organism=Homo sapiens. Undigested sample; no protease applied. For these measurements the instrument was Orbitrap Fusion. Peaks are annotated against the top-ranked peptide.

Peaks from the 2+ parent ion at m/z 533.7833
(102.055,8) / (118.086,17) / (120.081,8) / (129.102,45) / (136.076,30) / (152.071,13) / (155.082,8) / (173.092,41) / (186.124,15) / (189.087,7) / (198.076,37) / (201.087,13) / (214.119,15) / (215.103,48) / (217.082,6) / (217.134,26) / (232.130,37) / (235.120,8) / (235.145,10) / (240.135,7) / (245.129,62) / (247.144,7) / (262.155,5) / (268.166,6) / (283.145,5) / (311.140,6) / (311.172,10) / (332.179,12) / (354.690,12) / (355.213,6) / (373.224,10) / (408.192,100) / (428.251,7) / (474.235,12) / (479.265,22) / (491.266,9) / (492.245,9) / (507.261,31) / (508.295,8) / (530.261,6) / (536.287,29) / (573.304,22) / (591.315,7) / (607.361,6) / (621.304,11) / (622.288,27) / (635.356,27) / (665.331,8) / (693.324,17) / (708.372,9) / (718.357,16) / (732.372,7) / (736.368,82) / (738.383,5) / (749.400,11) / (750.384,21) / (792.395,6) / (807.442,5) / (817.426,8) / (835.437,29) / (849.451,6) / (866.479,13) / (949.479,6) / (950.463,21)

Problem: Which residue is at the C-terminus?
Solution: V, that is, valine.

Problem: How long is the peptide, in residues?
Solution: It has 9 residues.

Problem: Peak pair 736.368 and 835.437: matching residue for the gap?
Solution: Subtraction gives 99.069, which matches the residue mass of valine (V) (99.068).

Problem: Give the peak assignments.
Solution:
- 118.09: y1
- 232.13: y2
- 738.38: y6
- 866.48: y7
- 201.09: b2
- 573.30: b5
- 736.37: b6
- 835.44: b7
- 949.48: b8
- 214.12: y2-H2O
- 215.10: y2-NH3
- 849.45: y7-NH3
- 311.17: b3-H2O
- 718.36: b6-H2O
- 817.43: b7-H2O
- 173.09: a2
- 708.37: a6
- 807.44: a7
- 373.22: internal-KPF
- 408.19: internal-PFY
- 507.26: internal-PFYV
- 536.29: internal-KPFY
- 621.30: internal-PFYVN
- 102.06: imm. E
- 120.08: imm. F
- 136.08: imm. Y

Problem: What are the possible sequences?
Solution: AEKPFYVNV
Confidence: 99%

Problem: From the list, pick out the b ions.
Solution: b2, b5, b6, b7 and b8.

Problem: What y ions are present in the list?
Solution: y1, y2, y6 and y7.

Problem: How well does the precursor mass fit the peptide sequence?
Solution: The expected m/z is 533.7820, making the error +2.4 ppm.